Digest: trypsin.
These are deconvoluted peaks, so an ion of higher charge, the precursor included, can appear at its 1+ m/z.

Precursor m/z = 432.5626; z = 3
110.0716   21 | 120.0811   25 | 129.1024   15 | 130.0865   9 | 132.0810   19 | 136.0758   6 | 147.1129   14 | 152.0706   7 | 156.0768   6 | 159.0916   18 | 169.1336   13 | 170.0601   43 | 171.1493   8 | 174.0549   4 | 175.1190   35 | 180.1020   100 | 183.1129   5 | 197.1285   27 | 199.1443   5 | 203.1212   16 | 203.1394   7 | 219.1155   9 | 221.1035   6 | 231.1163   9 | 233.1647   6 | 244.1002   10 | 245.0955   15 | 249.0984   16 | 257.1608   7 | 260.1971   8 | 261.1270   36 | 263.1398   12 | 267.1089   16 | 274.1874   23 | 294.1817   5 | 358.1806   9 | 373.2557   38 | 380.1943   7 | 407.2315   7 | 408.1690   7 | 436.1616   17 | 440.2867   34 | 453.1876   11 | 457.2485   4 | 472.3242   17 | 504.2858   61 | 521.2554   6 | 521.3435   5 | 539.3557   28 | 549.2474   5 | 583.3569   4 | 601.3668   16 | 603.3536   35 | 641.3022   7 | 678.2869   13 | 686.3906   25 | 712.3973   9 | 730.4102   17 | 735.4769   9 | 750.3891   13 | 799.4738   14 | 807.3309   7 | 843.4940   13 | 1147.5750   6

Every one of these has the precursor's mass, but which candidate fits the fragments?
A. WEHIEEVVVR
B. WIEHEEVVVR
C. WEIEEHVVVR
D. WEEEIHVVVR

WEHIEEVVVR (A). Tally of matched b and y ions: 8 for A, 6 for B, 4 for C and 4 for D.

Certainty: 0.99
Fragment ions: 175.12 (y1) | 274.19 (y2) | 373.26 (y3) | 472.32 (y4) | 601.37 (y5) | 730.41 (y6) | 843.49 (y7) | 453.19 (b3) | 257.16 (y2-NH3) | 583.36 (y5-H2O) | 712.40 (y6-H2O) | 380.19 (int(EHI)) | 110.07 (imm H) | 159.09 (imm W)